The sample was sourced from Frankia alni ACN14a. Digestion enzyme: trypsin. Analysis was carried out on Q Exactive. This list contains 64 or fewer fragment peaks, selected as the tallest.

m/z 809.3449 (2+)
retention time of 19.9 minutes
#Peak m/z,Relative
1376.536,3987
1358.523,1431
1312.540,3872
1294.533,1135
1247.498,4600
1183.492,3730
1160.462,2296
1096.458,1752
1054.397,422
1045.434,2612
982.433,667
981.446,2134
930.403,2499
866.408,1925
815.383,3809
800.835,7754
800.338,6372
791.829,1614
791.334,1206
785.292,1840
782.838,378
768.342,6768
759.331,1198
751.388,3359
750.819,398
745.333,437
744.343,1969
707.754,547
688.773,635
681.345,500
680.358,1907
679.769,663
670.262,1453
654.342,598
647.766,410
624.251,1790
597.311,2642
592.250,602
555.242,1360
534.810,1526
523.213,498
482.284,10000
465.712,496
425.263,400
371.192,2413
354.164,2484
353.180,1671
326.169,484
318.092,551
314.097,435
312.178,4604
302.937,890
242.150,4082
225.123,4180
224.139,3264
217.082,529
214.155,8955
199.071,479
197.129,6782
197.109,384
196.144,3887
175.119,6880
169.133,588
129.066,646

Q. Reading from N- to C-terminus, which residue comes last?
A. Arginine (R).

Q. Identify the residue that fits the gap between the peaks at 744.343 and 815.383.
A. Observed difference: 71.040. Matching residue: alanine (A). Residue mass: 71.037.

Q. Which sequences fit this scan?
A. {"QLESDDDAM[Oxidation]DGLHR": 0.99}

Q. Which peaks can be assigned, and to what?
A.
175.119: y1
199.071: int. ES-H2O
214.155: a2
217.082: int. ES
224.139: b2-H2O
225.123: b2-NH3
242.150: b2
312.178: y2
318.092: int. SDD
353.180: b3-H2O
354.164: b3-NH3
371.192: b3
425.263: y3
465.712: y8++
482.284: y4
555.242: b5-H2O
592.250: y11-CH4SO++
597.311: y5
624.251: y11++
670.262: b6-H2O
679.769: y12-H2O++
688.773: y12++
744.343: y6
751.388: y7-CH4SO
785.292: b7-H2O
800.338: p-H2O++
800.835: p-NH3++
815.383: y7
866.408: y8-CH4SO
930.403: y8
1045.434: y9
1096.458: y10-CH4SO
1160.462: y10
1183.492: y11-CH4SO
1247.498: y11
1312.540: y12-CH4SO
1358.523: y12-H2O
1376.536: y12

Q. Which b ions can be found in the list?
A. b2 and b3.

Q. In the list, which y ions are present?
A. y1, y2, y3, y4, y5, y6, y7, y8, y9, y10, y11 and y12.

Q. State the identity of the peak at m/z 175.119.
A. The m/z 175.119 peak is y1, meaning the last residue (R), charge 1+.